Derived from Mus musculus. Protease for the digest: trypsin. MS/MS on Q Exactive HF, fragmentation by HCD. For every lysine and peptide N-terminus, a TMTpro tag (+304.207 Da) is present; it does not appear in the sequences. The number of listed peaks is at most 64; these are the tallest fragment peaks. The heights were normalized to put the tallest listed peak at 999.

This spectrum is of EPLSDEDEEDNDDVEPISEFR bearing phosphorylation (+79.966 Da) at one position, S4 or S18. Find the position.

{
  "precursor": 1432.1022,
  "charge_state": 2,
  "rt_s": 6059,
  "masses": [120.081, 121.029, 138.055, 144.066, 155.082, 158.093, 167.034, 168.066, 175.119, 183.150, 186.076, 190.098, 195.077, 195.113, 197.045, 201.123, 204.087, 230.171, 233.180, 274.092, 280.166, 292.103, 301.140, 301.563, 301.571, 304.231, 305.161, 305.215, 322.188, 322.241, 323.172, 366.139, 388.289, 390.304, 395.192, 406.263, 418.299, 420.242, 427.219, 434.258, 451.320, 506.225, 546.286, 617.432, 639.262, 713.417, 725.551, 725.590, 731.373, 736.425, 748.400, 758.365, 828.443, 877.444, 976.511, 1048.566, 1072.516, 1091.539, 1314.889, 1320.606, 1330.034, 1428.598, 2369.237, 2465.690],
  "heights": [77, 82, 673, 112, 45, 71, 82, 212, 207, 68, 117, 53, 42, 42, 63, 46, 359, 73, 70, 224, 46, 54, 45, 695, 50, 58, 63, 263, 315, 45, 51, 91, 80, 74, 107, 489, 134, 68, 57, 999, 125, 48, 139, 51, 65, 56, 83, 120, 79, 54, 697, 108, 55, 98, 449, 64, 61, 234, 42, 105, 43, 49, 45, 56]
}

A modification at S4 accounts for y6 at 748.400, y8 at 976.511 and y9 at 1091.539, whereas one at S18 does not. It is on S4, making the peptide EPLS[Phospho]DEDEEDNDDVEPISEFR.

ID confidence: 0.99
Ions assigned:
120.081  immonium F
158.093  y1-NH3
175.119  y1
201.123  internal-IS
305.161  y2-NH3
305.215  tag ion
322.188  y2
406.263  a1
427.219  internal-EPIS
434.258  b1
713.417  b4-H3PO4
731.373  y6-NH3
748.400  y6
828.443  b5-H3PO4
877.444  y7
976.511  y8
1072.516  b7-H3PO4
1091.539  y9
1320.606  y11